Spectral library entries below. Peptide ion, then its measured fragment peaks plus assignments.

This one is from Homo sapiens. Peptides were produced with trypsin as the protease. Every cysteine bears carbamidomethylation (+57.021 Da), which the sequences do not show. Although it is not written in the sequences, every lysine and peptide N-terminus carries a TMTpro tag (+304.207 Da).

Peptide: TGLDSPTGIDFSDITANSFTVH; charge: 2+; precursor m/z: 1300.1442
156.076 (100)(y1) 171.113 (4)(internal GL)
173.092 (4)(internal TA) 178.255 (10)
201.123 (4)(internal TV) 229.117 (4)(internal LD)
230.170 (11) 235.107 (10)(internal FS)
237.134 (4)(y2-H2O) 242.557 (4)
249.575 (4) 255.144 (16)(y2)
263.102 (7)(internal DF) 267.522 (4)
273.119 (5)(internal ANS) 274.091 (4)
297.468 (4) 305.214 (11)(intact tag)
318.144 (8) 332.124 (4)(internal DFS-H2O)
341.218 (5) 343.161 (5)(internal SPTG)
349.149 (5)(internal NSF) 350.134 (4)(internal DFS)
356.192 (10)(y3) 369.212 (5)(internal PTGI)
373.337 (4) 378.266 (4)(a1)
397.172 (5) 406.261 (12)(b1)
432.187 (4) 447.151 (4)
463.283 (15)(b2) 465.159 (5)(internal DFSD)
484.240 (11)(internal PTGID) 503.260 (5)(y4)
508.273 (7) 548.373 (9)(a3)
576.367 (14)(b3) 590.293 (4)(y5)
593.395 (4) 691.393 (67)(b4)
750.429 (5)(a5) 760.414 (7)(b5-H2O)
778.425 (59)(b5) 815.355 (5)
833.368 (10) 877.417 (4)
976.527 (14)(b7) 1015.535 (5)(b8-H2O)
1033.546 (26)(b8) 1118.641 (6)(a9)
1129.630 (5) 1146.631 (18)(b9)
1147.634 (25) 1261.657 (23)(b10)
1262.659 (33)(b10+i) 1326.742 (4)
1339.822 (4) 1408.724 (8)(b11)
1496.759 (4) 1610.781 (9)(b13)
1680.448 (6) 1983.394 (4)
Est. probability: 99%